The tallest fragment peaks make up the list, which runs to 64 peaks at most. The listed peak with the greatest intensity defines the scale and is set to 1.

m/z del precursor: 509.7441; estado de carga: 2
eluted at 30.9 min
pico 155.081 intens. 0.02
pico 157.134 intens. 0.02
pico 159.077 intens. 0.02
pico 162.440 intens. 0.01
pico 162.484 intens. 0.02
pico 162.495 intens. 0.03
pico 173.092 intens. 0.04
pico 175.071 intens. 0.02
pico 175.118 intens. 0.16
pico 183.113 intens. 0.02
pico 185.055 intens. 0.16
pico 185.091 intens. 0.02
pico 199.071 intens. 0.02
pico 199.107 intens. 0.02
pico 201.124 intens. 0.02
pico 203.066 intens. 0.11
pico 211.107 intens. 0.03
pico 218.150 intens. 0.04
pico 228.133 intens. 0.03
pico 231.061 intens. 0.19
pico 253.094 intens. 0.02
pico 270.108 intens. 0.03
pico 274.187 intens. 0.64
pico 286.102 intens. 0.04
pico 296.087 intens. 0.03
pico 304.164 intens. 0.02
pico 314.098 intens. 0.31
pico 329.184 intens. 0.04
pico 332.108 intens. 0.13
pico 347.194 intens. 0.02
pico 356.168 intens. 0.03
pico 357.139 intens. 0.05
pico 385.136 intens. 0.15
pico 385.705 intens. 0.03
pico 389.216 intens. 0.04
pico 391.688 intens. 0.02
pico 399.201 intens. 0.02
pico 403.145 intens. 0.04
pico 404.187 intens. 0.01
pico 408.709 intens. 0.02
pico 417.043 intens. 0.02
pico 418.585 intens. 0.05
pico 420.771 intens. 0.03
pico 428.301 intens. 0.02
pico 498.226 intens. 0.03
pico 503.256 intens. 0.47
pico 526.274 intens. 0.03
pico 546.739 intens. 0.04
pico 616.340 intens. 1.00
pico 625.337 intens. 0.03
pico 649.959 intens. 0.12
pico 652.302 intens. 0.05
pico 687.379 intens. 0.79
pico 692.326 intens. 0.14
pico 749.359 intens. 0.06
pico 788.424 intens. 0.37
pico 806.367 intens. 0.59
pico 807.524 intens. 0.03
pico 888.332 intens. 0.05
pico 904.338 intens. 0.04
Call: DDTALNDVR
How sure: near certain
Modified residues: none
Molecular formula: C40H67N13O18
Calculated mass: 1017.4727 Da
Error: +0.9 ppm
Backbone bonds with an ion: 7 of 8
Source protein: Vitelline membrane outer layer protein 1-like (LOC113060436, A0A6P6LNU0)
Position in protein: 196-204
Measured neutral mass: 1017.474 Da
Termini: one end was not made by the enzyme
Order taken from the database: none
Identified fragments:
pico 155.081 intens. 0.02 = TA-H2O internal
pico 157.134 intens. 0.02 = none
pico 159.077 intens. 0.02 = none
pico 162.440 intens. 0.01 = none
pico 162.484 intens. 0.02 = none
pico 162.495 intens. 0.03 = none
pico 173.092 intens. 0.04 = TA internal
pico 175.071 intens. 0.02 = none
pico 175.118 intens. 0.16 = y1
pico 183.113 intens. 0.02 = none
pico 185.055 intens. 0.16 = none
pico 185.091 intens. 0.02 = none
pico 199.071 intens. 0.02 = none
pico 199.107 intens. 0.02 = none
pico 201.124 intens. 0.02 = none
pico 203.066 intens. 0.11 = a2
pico 211.107 intens. 0.03 = none
pico 218.150 intens. 0.04 = none
pico 228.133 intens. 0.03 = LN internal
pico 231.061 intens. 0.19 = b2
pico 253.094 intens. 0.02 = none
pico 270.108 intens. 0.03 = none
pico 274.187 intens. 0.64 = y2
pico 286.102 intens. 0.04 = none
pico 296.087 intens. 0.03 = none
pico 304.164 intens. 0.02 = none
pico 314.098 intens. 0.31 = b3-H2O
pico 329.184 intens. 0.04 = none
pico 332.108 intens. 0.13 = b3
pico 347.194 intens. 0.02 = none
pico 356.168 intens. 0.03 = none
pico 357.139 intens. 0.05 = none
pico 385.136 intens. 0.15 = b4-H2O
pico 385.705 intens. 0.03 = none
pico 389.216 intens. 0.04 = y3
pico 391.688 intens. 0.02 = none
pico 399.201 intens. 0.02 = none
pico 403.145 intens. 0.04 = b4
pico 404.187 intens. 0.01 = none
pico 408.709 intens. 0.02 = none
pico 417.043 intens. 0.02 = none
pico 418.585 intens. 0.05 = none
pico 420.771 intens. 0.03 = none
pico 428.301 intens. 0.02 = none
pico 498.226 intens. 0.03 = none
pico 503.256 intens. 0.47 = y4
pico 526.274 intens. 0.03 = none
pico 546.739 intens. 0.04 = none
pico 616.340 intens. 1.00 = y5
pico 625.337 intens. 0.03 = none
pico 649.959 intens. 0.12 = none
pico 652.302 intens. 0.05 = none
pico 687.379 intens. 0.79 = y6
pico 692.326 intens. 0.14 = none
pico 749.359 intens. 0.06 = none
pico 788.424 intens. 0.37 = y7
pico 806.367 intens. 0.59 = none
pico 807.524 intens. 0.03 = none
pico 888.332 intens. 0.05 = none
pico 904.338 intens. 0.04 = none

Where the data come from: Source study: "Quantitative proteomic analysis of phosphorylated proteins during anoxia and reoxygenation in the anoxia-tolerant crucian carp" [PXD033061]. Source organism: Carassius carassius. Sample details: material: brain; extract: phosphopeptides (TiO2 enrichment). Digestion was done with trypsin. The measurements were made on Q Exactive.